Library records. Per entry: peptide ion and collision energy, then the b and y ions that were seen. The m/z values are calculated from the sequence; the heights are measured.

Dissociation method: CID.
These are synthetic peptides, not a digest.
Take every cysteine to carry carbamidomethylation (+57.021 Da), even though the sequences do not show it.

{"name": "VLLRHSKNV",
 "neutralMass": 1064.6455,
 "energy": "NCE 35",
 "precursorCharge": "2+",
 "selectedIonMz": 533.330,
 "msms": [[213.160, 6, "b2"], [232.129, 10, "y2"], [326.244, 2, "b3"], [360.224, 8, "y3"], [370.712, 1, "y6^2"], [417.769, 79, "b7^2"], [427.254, 18, "y7^2"], [447.256, 8, "y4"], [474.791, 100, "b8^2"], [482.345, 5, "b4"], [483.796, 66, "y8^2"], [584.315, 8, "y5"], [619.404, 19, "b5"], [706.436, 8, "b6"], [740.416, 7, "y6"], [834.531, 34, "b7"], [853.500, 14, "y7"], [966.584, 1, "y8"]]}

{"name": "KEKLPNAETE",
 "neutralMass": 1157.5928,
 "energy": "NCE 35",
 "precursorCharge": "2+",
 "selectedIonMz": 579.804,
 "msms": [[249.108, 21, "y2"], [258.145, 7, "b2"], [378.151, 5, "y3"], [386.240, 16, "b3"], [391.232, 9, "b7^2"], [449.188, 10, "y4"], [451.235, 8, "y8^2"], [455.753, 18, "b8^2"], [499.324, 43, "b4"], [506.277, 100, "b9^2"], [563.231, 24, "y5"], [596.377, 3, "b5"], [660.284, 55, "y6"], [710.420, 9, "b6"], [773.368, 17, "y7"], [781.457, 14, "b7"], [901.463, 12, "y8"], [910.499, 33, "b8"], [1011.547, 19, "b9"], [1030.505, 35, "y9"]]}

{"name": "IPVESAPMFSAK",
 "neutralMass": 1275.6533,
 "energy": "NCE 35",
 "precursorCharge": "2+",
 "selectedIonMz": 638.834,
 "msms": [[211.144, 3, "b2"], [218.150, 1, "y2"], [305.182, 2, "y3"], [310.213, 3, "b3"], [376.194, 1, "y7^2"], [419.710, 1, "y8^2"], [439.255, 6, "b4"], [452.250, 1, "y4"], [484.231, 4, "y9^2"], [526.287, 4, "b5"], [533.766, 2, "y10^2"], [582.292, 100, "y11^2"], [583.291, 2, "y5"], [597.324, 5, "b6"], [680.344, 22, "y6"], [694.377, 1, "b7"], [751.381, 9, "y7"], [825.417, 1, "b8"], [838.413, 28, "y8"], [967.455, 32, "y9"], [972.486, 1, "b9"], [1059.518, 1, "b10"], [1066.524, 23, "y10"], [1130.555, 1, "b11"], [1163.577, 4, "y11"]]}

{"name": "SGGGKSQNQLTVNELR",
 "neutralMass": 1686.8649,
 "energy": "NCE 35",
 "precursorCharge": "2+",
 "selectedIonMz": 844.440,
 "msms": [[259.104, 2, "b4"], [288.203, 20, "y2"], [387.199, 13, "b5"], [417.246, 7, "y3"], [474.231, 9, "b6"], [479.241, 1, "b10^2"], [529.765, 1, "b11^2"], [531.289, 53, "y4"], [579.299, 1, "b12^2"], [602.289, 10, "b7"], [630.357, 39, "y5"], [636.321, 1, "b13^2"], [651.344, 1, "y11^2"], [715.392, 20, "y12^2"], [716.332, 13, "b8"], [731.405, 89, "y6"], [743.902, 22, "y13^2"], [757.384, 3, "b15^2"], [772.413, 32, "y14^2"], [800.924, 10, "y15^2"], [844.391, 1, "b9"], [844.489, 1, "y7"], [957.475, 22, "b10"], [972.547, 33, "y8"], [1058.522, 11, "b11"], [1086.590, 58, "y9"], [1157.591, 22, "b12"], [1214.649, 34, "y10"], [1271.634, 6, "b13"], [1301.681, 100, "y11"], [1400.676, 16, "b14"], [1429.776, 1, "y12"], [1486.797, 1, "y13"], [1513.760, 10, "b15"], [1543.819, 1, "y14"]]}

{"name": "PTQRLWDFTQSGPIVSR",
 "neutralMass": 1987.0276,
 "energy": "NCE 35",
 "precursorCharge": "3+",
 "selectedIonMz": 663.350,
 "msms": [[199.108, 2, "b2"], [242.137, 2, "b4^2"], [262.151, 10, "y2"], [286.182, 8, "y5^2"], [314.692, 3, "y6^2"], [327.166, 4, "b3"], [358.208, 3, "y7^2"], [361.219, 12, "y3"], [391.719, 8, "b6^2"], [422.238, 7, "y8^2"], [449.233, 22, "b7^2"], [472.762, 5, "y9^2"], [474.303, 6, "y4"], [483.267, 6, "b4"], [522.767, 18, "b8^2"], [546.296, 7, "y10^2"], [571.356, 57, "y5"], [573.291, 28, "b9^2"], [596.352, 13, "b5"], [603.809, 11, "y11^2"], [628.378, 100, "y6"], [637.320, 68, "b10^2"], [680.836, 20, "b11^2"], [696.849, 5, "y12^2"], [709.347, 27, "b12^2"], [715.410, 95, "y7"], [753.391, 5, "y13^2"], [757.873, 6, "b13^2"], [782.431, 22, "b6"], [814.415, 15, "b14^2"], [831.442, 13, "y14^2"], [843.468, 32, "y8"], [863.949, 13, "b15^2"], [895.471, 30, "y15^2"], [897.458, 22, "b7"], [907.465, 9, "b16^2"], [944.516, 27, "y9"], [945.995, 18, "y16^2"], [1044.526, 16, "b8"], [1091.584, 5, "y10"], [1145.574, 14, "b9"], [1206.611, 5, "y11"], [1273.632, 2, "b10"], [1360.664, 1, "b11"], [1392.691, 1, "y12"], [1417.686, 3, "b12"], [1505.775, 1, "y13"]]}

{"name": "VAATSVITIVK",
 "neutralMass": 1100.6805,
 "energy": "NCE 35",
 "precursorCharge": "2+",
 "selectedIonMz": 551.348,
 "msms": [[171.113, 13, "b2"], [242.150, 10, "b3"], [246.181, 5, "y2"], [336.736, 1, "y6^2"], [343.198, 12, "b4"], [359.265, 8, "y3"], [380.252, 1, "y7^2"], [430.230, 7, "b5"], [460.313, 29, "y4"], [466.295, 8, "y9^2"], [501.813, 2, "y10^2"], [529.298, 14, "b6"], [573.397, 37, "y5"], [642.382, 13, "b7"], [672.465, 29, "y6"], [743.430, 3, "b8"], [759.497, 52, "y7"], [856.514, 4, "b9"], [860.545, 42, "y8"], [931.582, 100, "y9"], [955.582, 9, "b10"], [1002.619, 11, "y10"]]}